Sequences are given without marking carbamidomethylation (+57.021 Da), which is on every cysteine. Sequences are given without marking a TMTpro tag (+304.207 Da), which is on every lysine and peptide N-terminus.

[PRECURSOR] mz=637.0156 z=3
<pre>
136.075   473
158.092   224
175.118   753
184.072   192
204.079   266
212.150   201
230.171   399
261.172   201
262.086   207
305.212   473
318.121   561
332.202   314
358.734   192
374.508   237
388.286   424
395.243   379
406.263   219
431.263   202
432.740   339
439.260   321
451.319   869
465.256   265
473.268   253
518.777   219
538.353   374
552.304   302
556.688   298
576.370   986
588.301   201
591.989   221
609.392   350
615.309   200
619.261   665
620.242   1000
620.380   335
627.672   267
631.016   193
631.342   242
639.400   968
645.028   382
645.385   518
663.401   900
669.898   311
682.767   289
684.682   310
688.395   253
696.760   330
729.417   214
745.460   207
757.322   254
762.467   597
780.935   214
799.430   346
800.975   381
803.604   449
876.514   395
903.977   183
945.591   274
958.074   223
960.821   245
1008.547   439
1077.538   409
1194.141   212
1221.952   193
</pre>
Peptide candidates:
  TGISVNCAYTSK (confidence 99%)
Mods: only the fixed ones
Molecular formula: C70[13C]14H139N17[15N]4O26S
Matched intensity: 30%
Taxon: Homo sapiens
Measured neutral mass: 1908.025 Da
Cleavage: one end was not made by the enzyme
Stretches of unproven order: G2-I3, C7-Y9
Fragment annotation:
<pre>
136.075   473 = imm(Y)
158.092   224 = ?
175.118   753 = ?
184.072   192 = ?
204.079   266 = ?
212.150   201 = ?
230.171   399 = ?
261.172   201 = ?
262.086   207 = ?
305.212   473 = ?
318.121   561 = ?
332.202   314 = ?
358.734   192 = ?
374.508   237 = ?
388.286   424 = ?
395.243   379 = ?
406.263   219 = b1
431.263   202 = ?
432.740   339 = ?
439.260   321 = ?
451.319   869 = y1
465.256   265 = ?
473.268   253 = ?
518.777   219 = ?
538.353   374 = y2
552.304   302 = ?
556.688   298 = ?
576.370   986 = b3
588.301   201 = ?
591.989   221 = ?
609.392   350 = ?
615.309   200 = y8-NH3 2+
619.261   665 = ?
620.242   1000 = ?
620.380   335 = ?
627.672   267 = ?
631.016   193 = parent-H2O 3+
631.342   242 = parent-NH3 3+
639.400   968 = y3
645.028   382 = ?
645.385   518 = b4-H2O
663.401   900 = b4
669.898   311 = ?
682.767   289 = ?
684.682   310 = ?
688.395   253 = ?
696.760   330 = ?
729.417   214 = ?
745.460   207 = ?
757.322   254 = ?
762.467   597 = b5
780.935   214 = ?
799.430   346 = ?
800.975   381 = ?
803.604   449 = ?
876.514   395 = b6
903.977   183 = ?
945.591   274 = ?
958.074   223 = ?
960.821   245 = ?
1008.547   439 = ?
1077.538   409 = ?
1194.141   212 = ?
1221.952   193 = ?
</pre>

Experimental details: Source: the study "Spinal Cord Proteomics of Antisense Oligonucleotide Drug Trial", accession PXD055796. Species of origin: Homo sapiens. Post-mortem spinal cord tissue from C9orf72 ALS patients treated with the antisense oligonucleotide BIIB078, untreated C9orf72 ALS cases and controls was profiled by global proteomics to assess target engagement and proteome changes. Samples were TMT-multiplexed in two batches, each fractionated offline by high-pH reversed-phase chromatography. Recorded for this sample: run type: fraction series; material: spinal cord tissue; extract: high-pH reversed-phase peptide fraction; fraction: 05. Protease: trypsin. For these measurements the instrument was Orbitrap Astral and fragmentation was done by HCD.